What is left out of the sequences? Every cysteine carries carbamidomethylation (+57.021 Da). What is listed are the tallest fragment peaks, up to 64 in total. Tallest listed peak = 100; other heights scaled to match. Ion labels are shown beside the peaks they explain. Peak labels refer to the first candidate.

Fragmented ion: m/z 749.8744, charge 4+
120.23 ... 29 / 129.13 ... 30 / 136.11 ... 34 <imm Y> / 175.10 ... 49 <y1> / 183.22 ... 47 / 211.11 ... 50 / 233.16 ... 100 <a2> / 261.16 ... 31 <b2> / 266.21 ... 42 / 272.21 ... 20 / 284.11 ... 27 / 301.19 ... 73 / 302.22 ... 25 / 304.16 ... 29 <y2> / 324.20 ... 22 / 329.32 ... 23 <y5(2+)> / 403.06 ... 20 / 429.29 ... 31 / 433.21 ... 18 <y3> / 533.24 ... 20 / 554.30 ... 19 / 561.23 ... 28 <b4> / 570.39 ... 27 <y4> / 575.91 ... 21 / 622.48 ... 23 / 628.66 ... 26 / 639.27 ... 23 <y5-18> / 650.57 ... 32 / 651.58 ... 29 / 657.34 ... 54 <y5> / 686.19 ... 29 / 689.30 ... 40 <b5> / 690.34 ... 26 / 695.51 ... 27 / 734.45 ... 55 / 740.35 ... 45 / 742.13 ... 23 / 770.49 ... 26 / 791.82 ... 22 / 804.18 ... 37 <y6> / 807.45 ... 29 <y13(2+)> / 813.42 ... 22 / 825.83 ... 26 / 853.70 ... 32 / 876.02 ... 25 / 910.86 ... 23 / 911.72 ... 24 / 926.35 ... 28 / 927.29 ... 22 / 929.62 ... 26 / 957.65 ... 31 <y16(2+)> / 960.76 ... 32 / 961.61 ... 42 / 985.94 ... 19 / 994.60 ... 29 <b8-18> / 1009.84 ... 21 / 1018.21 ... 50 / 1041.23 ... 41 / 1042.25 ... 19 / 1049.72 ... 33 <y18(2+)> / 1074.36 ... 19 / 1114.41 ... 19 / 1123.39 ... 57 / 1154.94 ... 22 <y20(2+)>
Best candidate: FIYHKPLLAGDQLHAVM[Oxidation]EIM[Oxidation]SHEER
Estimated confidence: 99%
Alternatives: none
Mods: oxidation on M17 and oxidation on M20; Formula: C133H206N36O39S2; Precursor error: +0.0 ppm; Matched intensity: 32%; From protein: UPF0336 protein MSMEI_1304 (MSMEI_1304, I7FFY1); Measured neutral mass: 2995.468 Da; Stretches of unproven order: F1-I2, Y3-H4, P6-L7, L8-A9, G10-Q12, L13-I19

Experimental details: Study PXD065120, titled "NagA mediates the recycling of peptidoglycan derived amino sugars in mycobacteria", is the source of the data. Organism(s): Mycolicibacterium smegmatis. Experimental condition: material: whole cells; medium: Middlebrook 7H9; time: mid-exponential phase (OD600 0.8); genotype: wild type. Cleavage enzyme: trypsin. Instrument for these spectra: Orbitrap Fusion. Expect fragment mass errors of up to 0.5 m/z.